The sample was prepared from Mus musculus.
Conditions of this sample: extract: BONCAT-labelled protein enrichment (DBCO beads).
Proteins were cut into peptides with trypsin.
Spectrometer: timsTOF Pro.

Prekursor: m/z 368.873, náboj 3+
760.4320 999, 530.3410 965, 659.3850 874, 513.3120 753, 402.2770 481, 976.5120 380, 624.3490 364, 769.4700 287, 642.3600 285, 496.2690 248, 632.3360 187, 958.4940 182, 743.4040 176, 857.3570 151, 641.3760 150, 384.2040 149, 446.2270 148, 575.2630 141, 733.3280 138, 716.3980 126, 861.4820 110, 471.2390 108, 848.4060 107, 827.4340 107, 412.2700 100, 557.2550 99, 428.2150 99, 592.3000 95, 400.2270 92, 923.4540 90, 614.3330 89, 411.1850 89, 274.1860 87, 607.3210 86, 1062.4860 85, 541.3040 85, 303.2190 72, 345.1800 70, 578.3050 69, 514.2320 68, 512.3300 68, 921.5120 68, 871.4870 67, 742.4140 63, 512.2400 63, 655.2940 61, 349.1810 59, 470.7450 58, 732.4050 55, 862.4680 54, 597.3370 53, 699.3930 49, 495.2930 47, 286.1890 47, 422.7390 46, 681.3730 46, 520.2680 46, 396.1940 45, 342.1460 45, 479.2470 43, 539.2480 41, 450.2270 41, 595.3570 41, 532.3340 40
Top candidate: KDTTEQVRK
Est. probability: 0.99
Alternatives: none in contention
Mods: none
Molecular formula: C45H81N15O17
Explained intensity: 62%
Backbone bonds with an ion: 8 of 8
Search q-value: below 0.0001
Protein: Ataxin-2 (Atxn2, O70305)
Position in protein: 874-882
Species: Mus musculus
Precursor neutral mass: 1103.597 Da
Order not shown by the fragments: none
Annotated peaks:
760.43 → y6
530.34 → y4
659.39 → y5
513.31 → y4-NH3
402.28 → y3
976.51 → y8
642.36 → y5-NH3
958.49 → b8
743.40 → y6-NH3
641.38 → y5-H2O
446.23 → b4
575.26 → b5
861.48 → y7
471.24 → b8-NH3(2+)
557.26 → b5-H2O
428.22 → b4-H2O
303.22 → y2
345.18 → b3
512.33 → y4-H2O
742.41 → y6-H2O
470.75 → b8-H2O(2+)
286.19 → y2-NH3